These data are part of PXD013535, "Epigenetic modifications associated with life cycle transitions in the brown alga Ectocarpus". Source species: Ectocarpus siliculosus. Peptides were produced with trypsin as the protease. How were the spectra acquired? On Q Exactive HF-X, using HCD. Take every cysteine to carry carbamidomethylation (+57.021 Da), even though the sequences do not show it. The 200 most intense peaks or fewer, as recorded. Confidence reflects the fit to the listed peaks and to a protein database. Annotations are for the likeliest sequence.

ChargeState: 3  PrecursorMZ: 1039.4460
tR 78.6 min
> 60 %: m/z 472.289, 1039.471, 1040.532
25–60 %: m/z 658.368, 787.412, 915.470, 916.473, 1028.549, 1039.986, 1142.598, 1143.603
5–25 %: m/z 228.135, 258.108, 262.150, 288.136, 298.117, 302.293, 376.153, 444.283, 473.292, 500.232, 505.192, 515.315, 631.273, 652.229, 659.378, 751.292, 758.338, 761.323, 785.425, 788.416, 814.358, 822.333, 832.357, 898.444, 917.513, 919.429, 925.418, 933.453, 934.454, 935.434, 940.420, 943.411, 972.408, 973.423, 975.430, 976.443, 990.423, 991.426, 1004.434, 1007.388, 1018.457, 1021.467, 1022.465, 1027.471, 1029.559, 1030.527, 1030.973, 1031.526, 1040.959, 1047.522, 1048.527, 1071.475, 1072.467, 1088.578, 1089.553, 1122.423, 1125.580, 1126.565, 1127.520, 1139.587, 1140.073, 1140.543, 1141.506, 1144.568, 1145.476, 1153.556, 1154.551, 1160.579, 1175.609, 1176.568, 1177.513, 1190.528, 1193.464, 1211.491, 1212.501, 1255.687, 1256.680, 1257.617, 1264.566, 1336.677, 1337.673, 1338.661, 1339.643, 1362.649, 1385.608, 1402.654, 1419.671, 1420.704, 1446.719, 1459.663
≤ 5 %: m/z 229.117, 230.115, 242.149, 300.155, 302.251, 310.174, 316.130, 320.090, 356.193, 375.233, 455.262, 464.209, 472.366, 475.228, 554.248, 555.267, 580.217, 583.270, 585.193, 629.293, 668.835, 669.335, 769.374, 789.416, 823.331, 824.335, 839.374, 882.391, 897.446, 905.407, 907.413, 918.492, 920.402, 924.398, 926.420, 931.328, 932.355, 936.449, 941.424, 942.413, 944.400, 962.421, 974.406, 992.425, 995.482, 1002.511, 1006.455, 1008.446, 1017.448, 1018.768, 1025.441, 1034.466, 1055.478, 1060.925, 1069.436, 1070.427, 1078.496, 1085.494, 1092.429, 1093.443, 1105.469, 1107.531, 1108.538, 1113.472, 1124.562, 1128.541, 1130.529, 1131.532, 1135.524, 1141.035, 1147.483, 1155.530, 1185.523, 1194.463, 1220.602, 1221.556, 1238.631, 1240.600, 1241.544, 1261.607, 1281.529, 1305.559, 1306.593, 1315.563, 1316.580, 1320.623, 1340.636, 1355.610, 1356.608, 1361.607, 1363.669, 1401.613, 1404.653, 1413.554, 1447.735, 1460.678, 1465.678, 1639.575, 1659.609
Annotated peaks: [(375.23, "y3"), (472.29, "y4"), (658.37, "y5"), (787.41, "y6"), (915.47, "y7"), (1028.55, "y8"), (1142.60, "y9"), (1255.69, "y10"), (316.13, "b2"), (931.33, "b16 2+"), (455.26, "y4-NH3"), (228.14, "y4-NH3 2+"), (898.44, "y7-NH3"), (1125.58, "y9-NH3"), (298.12, "b2-H2O"), (585.19, "b5-H2O"), (1007.39, "b8-H2O"), (1122.42, "b9-H2O"), (1193.46, "b10-H2O"), (1639.58, "b14-H2O"), (1092.43, "b19-H2O 2+"), (288.14, "a2"), (320.09, "DGM[+15.9949] internal"), (356.19, "NLQ internal"), (473.29, "y4 13C"), (659.38, "y5 13C"), (788.42, "y6 13C"), (789.42, "y6 13C2"), (916.47, "y7 13C"), (1029.56, "y8 13C"), (1143.60, "y9 13C"), (1194.46, "b10-H2O 13C"), (1256.68, "y10 13C")]
Peptide matches:
1. EWGDDM[+15.9949]KFDASDEDGM[+15.9949]INLQEWPTVR: high, 90%
Mass error: -0.4 ppm | Bond coverage: 9 of 25 | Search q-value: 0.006 | From protein: Alkaline phosphatase (Esi_0016_0048, D7FLI4) | Protein positions: 246-271 | Taxon: Ectocarpus siliculosus | Precursor neutral mass: 3115.316 Da